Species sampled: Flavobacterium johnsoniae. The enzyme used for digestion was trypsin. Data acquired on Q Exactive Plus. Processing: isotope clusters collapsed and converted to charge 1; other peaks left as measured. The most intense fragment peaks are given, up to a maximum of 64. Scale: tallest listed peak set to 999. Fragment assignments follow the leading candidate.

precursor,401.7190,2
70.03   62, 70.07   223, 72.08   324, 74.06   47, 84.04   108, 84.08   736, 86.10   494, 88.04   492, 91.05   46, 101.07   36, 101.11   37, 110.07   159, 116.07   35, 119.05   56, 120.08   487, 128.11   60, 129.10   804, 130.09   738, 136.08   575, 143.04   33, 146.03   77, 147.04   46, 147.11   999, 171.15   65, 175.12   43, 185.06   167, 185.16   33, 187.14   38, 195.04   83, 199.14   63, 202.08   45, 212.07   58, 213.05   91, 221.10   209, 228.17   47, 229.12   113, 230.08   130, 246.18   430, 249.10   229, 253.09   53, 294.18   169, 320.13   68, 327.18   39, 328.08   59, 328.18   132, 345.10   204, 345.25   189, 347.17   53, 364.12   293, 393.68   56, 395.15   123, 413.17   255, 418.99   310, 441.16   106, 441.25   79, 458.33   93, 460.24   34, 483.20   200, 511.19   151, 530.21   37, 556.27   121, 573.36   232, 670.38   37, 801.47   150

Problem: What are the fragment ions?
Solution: 147.11 = y1 +K, 246.18 = y2 +V, 345.25 = y3 +V, 458.33 = y4 +L, 573.36 = y5 +D, 230.08 = b2 +DN, 345.10 = b3 +D, 129.10 = y1-H2O, 130.09 = y1-NH3, 228.17 = y2-H2O, 670.38 = y6-NH3, 212.07 = b2-H2O, 213.05 = b2-NH3, 328.08 = b3-NH3, 441.16 = b4-NH3, 88.04 = a1, 202.08 = a2, 171.15 = internal VV-CO, 199.14 = internal VV, 229.12 = internal DL, 328.18 = internal DLV, 72.08 = immonium V, 84.08 = immonium K-NH3, 86.10 = immonium L/I, 101.11 = immonium K

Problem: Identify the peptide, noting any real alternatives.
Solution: DNDLVVK
Confidence: secure, 99%

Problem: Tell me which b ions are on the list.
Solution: b2 and b3.

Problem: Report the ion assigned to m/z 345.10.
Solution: The signal at m/z 345.10 corresponds to b3, namely the first 3 residues (DND), charge 1+.